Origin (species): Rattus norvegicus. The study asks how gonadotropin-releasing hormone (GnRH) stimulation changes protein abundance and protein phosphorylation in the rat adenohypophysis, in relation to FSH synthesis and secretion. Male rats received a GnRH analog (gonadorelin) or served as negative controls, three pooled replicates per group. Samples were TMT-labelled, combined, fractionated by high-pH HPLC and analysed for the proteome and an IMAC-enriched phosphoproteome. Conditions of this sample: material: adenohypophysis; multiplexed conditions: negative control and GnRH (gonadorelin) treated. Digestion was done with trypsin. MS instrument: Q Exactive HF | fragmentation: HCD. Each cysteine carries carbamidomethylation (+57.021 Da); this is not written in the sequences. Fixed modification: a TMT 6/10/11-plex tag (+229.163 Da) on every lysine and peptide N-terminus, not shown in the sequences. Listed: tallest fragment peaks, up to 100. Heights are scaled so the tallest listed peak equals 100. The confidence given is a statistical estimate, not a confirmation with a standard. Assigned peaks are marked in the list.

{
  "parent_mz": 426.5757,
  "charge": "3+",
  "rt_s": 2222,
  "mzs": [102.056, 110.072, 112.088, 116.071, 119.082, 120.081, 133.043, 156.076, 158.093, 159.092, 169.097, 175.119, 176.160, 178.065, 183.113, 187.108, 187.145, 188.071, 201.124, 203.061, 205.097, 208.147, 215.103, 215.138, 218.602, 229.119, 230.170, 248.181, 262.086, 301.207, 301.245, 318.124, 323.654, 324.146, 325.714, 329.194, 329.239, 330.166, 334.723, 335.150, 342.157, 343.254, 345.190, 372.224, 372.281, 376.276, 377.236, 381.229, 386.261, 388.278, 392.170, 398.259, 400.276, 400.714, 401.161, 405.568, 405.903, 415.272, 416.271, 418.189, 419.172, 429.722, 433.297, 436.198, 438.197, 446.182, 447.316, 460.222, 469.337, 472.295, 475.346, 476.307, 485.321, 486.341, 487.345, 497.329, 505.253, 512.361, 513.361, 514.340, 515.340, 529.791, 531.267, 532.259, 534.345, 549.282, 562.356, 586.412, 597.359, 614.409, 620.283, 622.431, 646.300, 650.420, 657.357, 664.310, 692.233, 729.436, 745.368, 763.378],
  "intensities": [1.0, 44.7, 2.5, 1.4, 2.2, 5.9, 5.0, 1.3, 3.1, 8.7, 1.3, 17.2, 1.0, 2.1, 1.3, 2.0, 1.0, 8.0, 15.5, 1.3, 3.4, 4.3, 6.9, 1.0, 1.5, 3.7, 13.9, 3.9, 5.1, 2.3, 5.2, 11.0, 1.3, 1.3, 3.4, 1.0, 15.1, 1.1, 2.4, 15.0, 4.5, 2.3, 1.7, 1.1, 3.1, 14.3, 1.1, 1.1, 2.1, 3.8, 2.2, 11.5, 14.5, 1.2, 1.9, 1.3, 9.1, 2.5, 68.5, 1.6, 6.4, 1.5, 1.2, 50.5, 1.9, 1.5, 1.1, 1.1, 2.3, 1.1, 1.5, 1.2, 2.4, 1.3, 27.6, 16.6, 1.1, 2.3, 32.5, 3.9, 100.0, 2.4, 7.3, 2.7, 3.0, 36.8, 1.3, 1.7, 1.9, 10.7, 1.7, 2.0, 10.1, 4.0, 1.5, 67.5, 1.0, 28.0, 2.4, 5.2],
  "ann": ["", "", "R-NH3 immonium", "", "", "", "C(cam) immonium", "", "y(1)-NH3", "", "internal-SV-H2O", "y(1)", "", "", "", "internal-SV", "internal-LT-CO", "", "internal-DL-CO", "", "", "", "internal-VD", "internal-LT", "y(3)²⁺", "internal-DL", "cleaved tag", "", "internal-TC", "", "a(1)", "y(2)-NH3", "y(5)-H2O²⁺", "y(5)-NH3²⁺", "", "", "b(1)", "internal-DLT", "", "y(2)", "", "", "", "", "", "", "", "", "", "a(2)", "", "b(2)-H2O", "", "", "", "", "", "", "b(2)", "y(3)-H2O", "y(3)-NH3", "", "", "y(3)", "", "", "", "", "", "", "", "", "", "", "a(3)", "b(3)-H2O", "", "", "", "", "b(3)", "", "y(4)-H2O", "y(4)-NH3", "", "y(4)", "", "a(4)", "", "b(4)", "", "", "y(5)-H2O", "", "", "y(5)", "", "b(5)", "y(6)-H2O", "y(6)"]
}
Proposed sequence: VSVVDLTCR (99%)
Formula: C51[13C]4H97N14[15N]O17S | Mass error: +3.2 ppm | Cleavages seen: 8 of 8 | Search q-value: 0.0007 | Measured neutral mass: 1276.705 Da | Specificity: one end was not made by the enzyme